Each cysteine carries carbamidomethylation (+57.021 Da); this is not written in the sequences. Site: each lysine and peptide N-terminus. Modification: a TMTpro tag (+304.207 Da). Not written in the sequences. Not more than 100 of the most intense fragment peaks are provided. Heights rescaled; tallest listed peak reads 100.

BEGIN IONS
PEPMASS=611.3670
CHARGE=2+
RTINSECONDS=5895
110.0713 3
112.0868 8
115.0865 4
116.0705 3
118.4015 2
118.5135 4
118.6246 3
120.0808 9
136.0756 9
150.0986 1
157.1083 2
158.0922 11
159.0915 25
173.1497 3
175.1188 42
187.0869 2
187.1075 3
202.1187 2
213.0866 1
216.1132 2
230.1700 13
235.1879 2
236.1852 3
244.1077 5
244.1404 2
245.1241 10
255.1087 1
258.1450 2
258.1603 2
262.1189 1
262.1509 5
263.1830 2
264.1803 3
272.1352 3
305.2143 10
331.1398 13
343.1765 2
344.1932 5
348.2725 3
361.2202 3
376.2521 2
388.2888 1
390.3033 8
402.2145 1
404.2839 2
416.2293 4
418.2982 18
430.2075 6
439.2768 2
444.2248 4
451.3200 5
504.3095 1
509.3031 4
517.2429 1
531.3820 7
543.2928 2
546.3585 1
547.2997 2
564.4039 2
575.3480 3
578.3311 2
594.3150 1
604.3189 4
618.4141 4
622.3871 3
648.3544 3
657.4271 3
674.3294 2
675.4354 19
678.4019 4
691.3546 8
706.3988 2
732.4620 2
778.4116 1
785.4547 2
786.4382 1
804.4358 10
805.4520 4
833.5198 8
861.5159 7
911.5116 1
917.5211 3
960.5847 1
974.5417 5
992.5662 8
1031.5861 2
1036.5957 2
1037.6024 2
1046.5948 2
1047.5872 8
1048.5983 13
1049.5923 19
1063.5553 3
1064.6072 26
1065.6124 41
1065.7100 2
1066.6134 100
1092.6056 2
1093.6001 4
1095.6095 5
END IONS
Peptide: LISGWVSR
Conf.: confident, 99%
Competing matches: none close
Formula: C50[13C]7H93N13[15N]2O14; Monoisotopic mass: 1220.7202 Da; Matched intensity: 38%; Cleavages seen: 7 of 7; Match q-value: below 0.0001; Protein match: Exportin-1 (XPO1, O14980); Residues the ladder does not order: none
Annotated peaks: 175.1188 = y1 | 262.1509 = y2 | 361.2202 = y3 | 547.2997 = y4 | 604.3189 = y5 | 691.3546 = y6 | 804.4358 = y7 | 418.2982 = b1 | 531.3820 = b2 | 618.4141 = b3 | 675.4354 = b4 | 861.5159 = b5 | 960.5847 = b6 | 157.1083 = y1-H2O | 158.0922 = y1-NH3 | 244.1404 = y2-H2O | 245.1241 = y2-NH3 | 344.1932 = y3-NH3 | 674.3294 = y6-NH3 | 657.4271 = b4-H2O | 390.3033 = a1 | 833.5198 = a5 | 258.1450 = int ISG | 331.1398 = int SGW | 343.1765 = int GWV | 430.2075 = int SGWV | 444.2248 = int ISGW | 112.0868 = imm. R-NH3 | 159.0915 = imm. W | 305.2143 = intact tag

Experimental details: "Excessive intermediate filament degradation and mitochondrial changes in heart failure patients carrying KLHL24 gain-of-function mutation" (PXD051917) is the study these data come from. The sample derives from Homo sapiens. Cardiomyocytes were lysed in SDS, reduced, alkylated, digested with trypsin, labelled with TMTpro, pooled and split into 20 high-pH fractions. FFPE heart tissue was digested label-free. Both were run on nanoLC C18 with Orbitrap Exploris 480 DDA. Proteins were digested with trypsin. Spectra were recorded on Orbitrap Exploris 480 using HCD fragmentation.